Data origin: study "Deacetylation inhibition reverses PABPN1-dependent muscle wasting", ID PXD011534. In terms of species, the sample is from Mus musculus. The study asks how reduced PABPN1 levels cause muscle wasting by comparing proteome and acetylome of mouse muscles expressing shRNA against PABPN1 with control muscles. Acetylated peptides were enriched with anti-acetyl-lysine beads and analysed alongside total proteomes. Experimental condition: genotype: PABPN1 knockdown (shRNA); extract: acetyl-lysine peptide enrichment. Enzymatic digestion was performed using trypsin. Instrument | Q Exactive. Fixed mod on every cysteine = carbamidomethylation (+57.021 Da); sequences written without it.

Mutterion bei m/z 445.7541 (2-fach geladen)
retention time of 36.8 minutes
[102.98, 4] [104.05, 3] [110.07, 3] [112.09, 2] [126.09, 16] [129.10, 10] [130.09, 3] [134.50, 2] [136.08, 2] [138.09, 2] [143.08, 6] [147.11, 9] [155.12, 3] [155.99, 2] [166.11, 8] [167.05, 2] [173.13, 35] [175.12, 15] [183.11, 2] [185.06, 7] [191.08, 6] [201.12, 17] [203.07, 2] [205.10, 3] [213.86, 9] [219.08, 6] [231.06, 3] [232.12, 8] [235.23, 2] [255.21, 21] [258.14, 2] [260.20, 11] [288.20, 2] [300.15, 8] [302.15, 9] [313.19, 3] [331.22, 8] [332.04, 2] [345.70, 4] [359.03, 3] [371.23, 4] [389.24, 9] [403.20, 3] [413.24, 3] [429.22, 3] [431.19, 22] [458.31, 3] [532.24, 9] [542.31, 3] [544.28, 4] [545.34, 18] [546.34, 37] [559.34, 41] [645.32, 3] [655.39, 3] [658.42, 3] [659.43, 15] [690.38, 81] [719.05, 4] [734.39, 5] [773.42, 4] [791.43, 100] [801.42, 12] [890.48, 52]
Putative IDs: {"VTMK[Acetyl]ELK": "99%"}
Modified residues: acetylation on K4
Chemical formula: C39H71N9O12S
Mass error: -0.7 ppm
Matched intensity: 58%
Bonds covered: 6 of 6
From protein: Branched-chain-amino-acid aminotransferase, mitochondrial (Bcat2, O35855)
Order not shown by the fragments: none
Interpreted peaks:
104.05  Imm-M
126.09  Imm-K(ac)-NH3
129.10  y1-H2O
130.09  y1-NH3
147.11  y1
173.13  a2
183.11  b2-H2O
201.12  b2
260.20  y2
300.15  int. K[Acetyl]E
302.15  int. MK[Acetyl]
345.70  y5^2
371.23  y3-H2O
389.24  y3
403.20  int. TMK[Acetyl]
413.24  int. K[Acetyl]EL
431.19  int. MK[Acetyl]E
532.24  int. TMK[Acetyl]E
544.28  int. MK[Acetyl]EL
559.34  y4
690.38  y5
773.42  y6-H2O
791.43  y6